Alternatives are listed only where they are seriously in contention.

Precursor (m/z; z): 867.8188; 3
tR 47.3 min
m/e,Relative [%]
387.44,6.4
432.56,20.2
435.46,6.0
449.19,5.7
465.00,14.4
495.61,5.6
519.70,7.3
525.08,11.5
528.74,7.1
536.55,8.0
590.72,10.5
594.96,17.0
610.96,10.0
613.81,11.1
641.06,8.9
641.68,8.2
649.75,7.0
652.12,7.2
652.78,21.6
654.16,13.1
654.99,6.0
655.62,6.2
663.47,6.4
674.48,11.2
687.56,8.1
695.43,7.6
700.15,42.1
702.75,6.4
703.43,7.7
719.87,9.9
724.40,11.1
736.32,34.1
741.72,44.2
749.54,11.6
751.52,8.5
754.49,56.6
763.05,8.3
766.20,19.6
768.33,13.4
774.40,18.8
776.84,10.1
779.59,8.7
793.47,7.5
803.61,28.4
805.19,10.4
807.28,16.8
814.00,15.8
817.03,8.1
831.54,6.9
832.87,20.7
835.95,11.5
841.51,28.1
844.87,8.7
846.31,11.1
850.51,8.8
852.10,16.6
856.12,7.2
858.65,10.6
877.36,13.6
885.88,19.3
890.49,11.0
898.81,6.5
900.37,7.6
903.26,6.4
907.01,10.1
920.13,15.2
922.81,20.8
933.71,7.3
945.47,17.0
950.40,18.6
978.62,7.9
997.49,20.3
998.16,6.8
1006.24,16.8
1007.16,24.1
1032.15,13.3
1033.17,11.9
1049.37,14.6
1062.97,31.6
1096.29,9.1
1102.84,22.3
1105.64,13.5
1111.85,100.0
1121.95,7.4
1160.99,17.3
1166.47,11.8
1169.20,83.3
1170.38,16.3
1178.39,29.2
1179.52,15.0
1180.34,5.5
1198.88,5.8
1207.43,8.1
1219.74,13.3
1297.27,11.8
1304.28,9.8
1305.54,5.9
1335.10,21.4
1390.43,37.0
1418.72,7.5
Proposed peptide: YTDPILKPGPNTPSSLIATELFVK (prob. 99%)
Modifications: none; Molecular formula: C121H193N27O36; Theoretical neutral mass: 2600.4102 Da; Backbone bonds with an ion: 10 of 23; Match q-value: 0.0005; Taxon: Trichococcus patagoniensis
Assigned peaks:
ion	m/z
y6+	736.32
y7+	807.28
y12++	652.78
y17++	885.88
y18++	950.40
y20++	1062.97
y21++	1111.85
y22++	1169.20
b7+	831.54
b8++	465.00
b16++	841.51
b18++	933.71
a4+	449.19
b14++ or y21+++	741.72

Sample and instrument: Sampled organism(s): Trichococcus patagoniensis. Sample conditions: strain: DSM 18806T; material: cells; treatment: growth at 30 °C; extract: French press lysate, in-gel tryptic digest; fraction: gel slice a. The peptides come from proteins digested with trypsin. These are CID spectra acquired on LTQ Orbitrap. Fragments were measured at unit resolution, so match them within 0.5 m/z.